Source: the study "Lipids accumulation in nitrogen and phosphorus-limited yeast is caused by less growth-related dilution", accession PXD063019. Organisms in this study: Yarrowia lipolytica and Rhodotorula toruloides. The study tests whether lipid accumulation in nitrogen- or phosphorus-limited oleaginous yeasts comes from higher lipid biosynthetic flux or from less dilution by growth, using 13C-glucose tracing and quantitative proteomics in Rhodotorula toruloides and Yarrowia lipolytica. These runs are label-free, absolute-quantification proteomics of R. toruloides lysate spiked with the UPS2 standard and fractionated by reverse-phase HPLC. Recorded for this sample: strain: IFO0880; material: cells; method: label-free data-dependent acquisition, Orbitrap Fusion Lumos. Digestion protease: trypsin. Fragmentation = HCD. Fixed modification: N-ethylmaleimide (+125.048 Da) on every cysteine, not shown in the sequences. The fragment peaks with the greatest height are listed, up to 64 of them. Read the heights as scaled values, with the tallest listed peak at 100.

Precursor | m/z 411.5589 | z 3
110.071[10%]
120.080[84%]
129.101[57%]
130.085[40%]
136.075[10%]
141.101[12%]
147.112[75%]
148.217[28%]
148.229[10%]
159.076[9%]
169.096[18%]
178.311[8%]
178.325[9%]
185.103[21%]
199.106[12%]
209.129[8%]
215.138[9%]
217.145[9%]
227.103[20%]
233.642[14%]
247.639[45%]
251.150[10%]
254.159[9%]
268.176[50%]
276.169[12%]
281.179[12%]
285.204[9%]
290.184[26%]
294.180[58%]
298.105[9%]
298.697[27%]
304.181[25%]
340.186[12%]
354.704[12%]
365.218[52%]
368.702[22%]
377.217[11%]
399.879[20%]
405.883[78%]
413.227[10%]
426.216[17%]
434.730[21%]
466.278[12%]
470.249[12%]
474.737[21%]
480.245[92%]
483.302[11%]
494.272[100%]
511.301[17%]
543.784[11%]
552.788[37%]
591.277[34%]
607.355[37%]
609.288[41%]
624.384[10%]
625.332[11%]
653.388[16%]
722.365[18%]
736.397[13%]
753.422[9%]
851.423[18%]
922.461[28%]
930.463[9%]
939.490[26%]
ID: KRPELEN[Deamidated]AFK (confidence 0.99)
Mods: deamidation on N7
Chemical formula: C55H89N15O17
Observed mass: 1231.655 Da
Fragment ions: 494.272 b4-NH3; 480.245 y4; 120.080 imm(F); 405.883 parent-NH3+++; 147.112 y1; 294.180 y2; 129.101 y1-H2O; 365.218 y3; 268.176 b2-NH3; 247.639 b4-NH3++; 609.288 y5; 130.085 y1-NH3; 607.355 b5-NH3; 552.788 y9++; 591.277 y5-H2O; 922.461 b8-NH3; 939.490 b8; 304.181 b5-NH3++; 368.702 b6-NH3++; 474.737 y8++; 434.730 b7++; 227.103 PE internal; 851.423 y7; 722.365 y6; 426.216 y7++; 511.301 b4; 736.397 b6-NH3; 199.106 PE-CO internal; 276.169 y2-H2O; 470.249 b8++; 340.186 PEL internal; 483.302 a4; 377.217 b6++; 543.784 b9++; 624.384 b5; 930.463 y8-H2O; 285.204 b2; 254.159 RP internal; 753.422 b6